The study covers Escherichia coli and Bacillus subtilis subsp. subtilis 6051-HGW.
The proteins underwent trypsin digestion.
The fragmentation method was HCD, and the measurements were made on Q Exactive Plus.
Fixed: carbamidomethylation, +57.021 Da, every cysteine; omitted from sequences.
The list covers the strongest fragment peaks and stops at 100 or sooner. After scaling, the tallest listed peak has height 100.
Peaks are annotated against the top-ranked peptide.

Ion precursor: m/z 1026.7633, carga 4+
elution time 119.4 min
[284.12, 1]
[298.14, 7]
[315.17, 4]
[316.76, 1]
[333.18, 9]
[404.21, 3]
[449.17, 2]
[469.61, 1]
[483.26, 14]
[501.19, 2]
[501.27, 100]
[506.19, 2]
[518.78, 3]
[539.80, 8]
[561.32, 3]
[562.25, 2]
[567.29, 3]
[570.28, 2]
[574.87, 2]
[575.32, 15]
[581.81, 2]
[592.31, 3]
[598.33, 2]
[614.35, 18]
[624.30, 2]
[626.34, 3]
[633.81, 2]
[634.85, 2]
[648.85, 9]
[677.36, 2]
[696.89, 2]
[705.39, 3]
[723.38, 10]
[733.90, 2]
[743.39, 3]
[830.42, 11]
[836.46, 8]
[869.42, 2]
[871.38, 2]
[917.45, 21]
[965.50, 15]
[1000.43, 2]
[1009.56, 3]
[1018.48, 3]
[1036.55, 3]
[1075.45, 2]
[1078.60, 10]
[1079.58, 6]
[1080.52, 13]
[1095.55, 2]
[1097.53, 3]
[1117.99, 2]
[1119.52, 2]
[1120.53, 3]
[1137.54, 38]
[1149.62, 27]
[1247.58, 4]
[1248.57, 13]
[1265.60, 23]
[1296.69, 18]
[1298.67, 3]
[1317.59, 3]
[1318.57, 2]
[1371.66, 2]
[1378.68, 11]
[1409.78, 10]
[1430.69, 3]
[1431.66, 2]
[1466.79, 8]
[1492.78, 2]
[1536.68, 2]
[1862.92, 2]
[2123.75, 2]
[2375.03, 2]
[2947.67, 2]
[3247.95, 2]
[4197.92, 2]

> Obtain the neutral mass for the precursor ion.
Result 4103.024 Da; calc: (m/z − 1.00728) × 4.

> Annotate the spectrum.
y5 501.27, y11 1137.54, b11 1149.62, y12 1265.60, y9 917.45, y6 614.35, b12 1296.69, b9 965.50, b11^2 575.32, b9^2 483.26, y12-NH3 1248.57, y10 1080.52, y13 1378.68, y8 830.42, b7 723.38, b10 1078.60, b13 1409.78, b12^2 648.85, y3 333.18, b8 836.46, b14 1466.79, b10^2 539.80, int PAE 298.14, y12-H2O 1247.58, y3-H2O 315.17, y7 743.39, y4 404.21, b13^2 705.39, y11-NH3 1120.53, b5 567.29, y20^2 1095.55, y12-H2O^2 624.30, y11-H2O 1119.52, y17 1862.92, int PETEI 570.28, b14^2 733.90, int GFED 449.17, int GPE 284.12

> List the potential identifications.
  ITHTNGVIELAFLGFEDGPETEIELIQGYSSELPAEGK	99%